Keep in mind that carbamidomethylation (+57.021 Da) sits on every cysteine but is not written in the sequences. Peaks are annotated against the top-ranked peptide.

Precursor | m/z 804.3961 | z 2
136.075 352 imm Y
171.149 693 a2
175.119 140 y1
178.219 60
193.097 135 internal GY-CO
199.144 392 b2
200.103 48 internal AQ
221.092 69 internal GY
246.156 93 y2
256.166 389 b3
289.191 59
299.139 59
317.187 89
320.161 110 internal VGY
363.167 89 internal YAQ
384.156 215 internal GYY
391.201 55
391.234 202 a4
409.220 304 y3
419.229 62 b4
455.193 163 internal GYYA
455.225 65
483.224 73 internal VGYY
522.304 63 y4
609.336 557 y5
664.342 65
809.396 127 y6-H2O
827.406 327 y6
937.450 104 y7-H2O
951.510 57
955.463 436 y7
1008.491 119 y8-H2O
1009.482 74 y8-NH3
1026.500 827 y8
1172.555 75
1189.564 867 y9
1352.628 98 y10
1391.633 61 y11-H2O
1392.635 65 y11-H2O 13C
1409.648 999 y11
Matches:
- VVGYYAQW(+31.99)SIYAR - 90%
Modified residues: dioxidation on W8
Chemical formula: C76H106N18O21
Matched intensity: 93%
Bond coverage: 11 of 12
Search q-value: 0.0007
Precursor neutral mass: 1606.778 Da

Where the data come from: Sample organism: Flavobacterium johnsoniae UW101. Conditions of this sample: strain: UW101; extract: SDS-PAGE gel bands, trypsin digest. Digested with trypsin. What were the spectra measured on? Orbitrap Fusion Lumos.